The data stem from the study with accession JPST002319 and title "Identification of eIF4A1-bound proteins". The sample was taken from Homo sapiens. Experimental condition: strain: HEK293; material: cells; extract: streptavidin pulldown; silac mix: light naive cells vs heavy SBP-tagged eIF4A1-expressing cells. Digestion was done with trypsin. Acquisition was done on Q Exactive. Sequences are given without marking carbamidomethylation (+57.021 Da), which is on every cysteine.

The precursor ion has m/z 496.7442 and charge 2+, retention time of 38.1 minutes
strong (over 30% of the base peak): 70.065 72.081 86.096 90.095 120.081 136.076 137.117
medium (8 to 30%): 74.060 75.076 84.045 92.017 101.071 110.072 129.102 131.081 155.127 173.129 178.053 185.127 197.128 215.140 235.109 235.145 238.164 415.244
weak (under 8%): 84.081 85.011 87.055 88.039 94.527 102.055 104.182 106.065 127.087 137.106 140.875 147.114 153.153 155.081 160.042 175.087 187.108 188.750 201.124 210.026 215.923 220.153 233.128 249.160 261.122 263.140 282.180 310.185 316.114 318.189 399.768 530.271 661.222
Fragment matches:
- 155.127: y1
- 318.189: y2
- 415.244: y3
- 530.271: y4
- 263.140: b2
- 137.117: y1-H2O
- 235.145: a2
- 316.114: internal-AED
- 70.065: immonium P
- 72.081: immonium V
- 84.045: immonium E-H2O
- 88.039: immonium D
- 102.055: immonium E
- 136.076: immonium Y
Candidates:
1. VYAEDPYK(+8) (70%)